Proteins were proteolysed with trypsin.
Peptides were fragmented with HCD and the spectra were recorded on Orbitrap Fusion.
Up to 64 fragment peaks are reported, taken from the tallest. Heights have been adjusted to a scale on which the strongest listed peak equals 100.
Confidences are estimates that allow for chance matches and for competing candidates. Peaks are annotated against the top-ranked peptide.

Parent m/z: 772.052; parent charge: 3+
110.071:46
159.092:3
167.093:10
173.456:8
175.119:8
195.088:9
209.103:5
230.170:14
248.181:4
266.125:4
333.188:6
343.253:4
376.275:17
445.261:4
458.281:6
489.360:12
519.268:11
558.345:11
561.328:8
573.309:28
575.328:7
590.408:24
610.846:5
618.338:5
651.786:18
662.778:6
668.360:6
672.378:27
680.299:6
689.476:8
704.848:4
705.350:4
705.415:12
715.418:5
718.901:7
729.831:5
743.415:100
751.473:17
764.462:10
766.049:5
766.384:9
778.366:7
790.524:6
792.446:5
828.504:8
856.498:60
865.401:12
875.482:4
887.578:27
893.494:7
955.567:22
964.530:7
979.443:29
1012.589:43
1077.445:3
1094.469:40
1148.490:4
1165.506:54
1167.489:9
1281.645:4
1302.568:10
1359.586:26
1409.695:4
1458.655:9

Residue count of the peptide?
It contains 19 residues.

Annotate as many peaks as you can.
175.119: y1
333.188: y3
519.268: y4
618.338: y5
778.366: y6
865.401: y7
979.443: y8
1094.469: y9
1165.506: y10
1302.568: y11
651.786: y11 2+
1359.586: y12
680.299: y12 2+
1458.655: y13
729.831: y13 2+
343.253: b1
458.281: b2
573.309: b3
672.378: b4
743.415: b5
856.498: b6
955.567: b7
1012.589: b8
575.328: b9 2+
610.846: b10 2+
668.360: b11 2+
1077.445: y9-NH3
1148.490: y10-NH3
715.418: a5
828.504: a6
766.049: precursor-H2O 3+
766.384: precursor-NH3 3+
167.093: internal-GH-CO
195.088: internal-GH
209.103: internal-HA
266.125: internal-GHA
110.071: H immonium
159.092: W immonium
230.170: cleaved tag

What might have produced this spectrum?
(tmt)-IDDVAIVGHADNSC(cam)VWASR
Certainty: very high, 99%
Alternative assignments: nothing close

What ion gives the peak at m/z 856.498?
mz=856.498; ion=b6; description=the first 6 residues (IDDVAI), charge 1+

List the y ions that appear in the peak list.
y1, y3, y4, y5, y6, y7, y8, y9, y10, y11, y12 and y13.

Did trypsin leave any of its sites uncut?
Zero missed sites.

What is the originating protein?
Profilin-3 (PFN3, P60673), residues 17 to 35.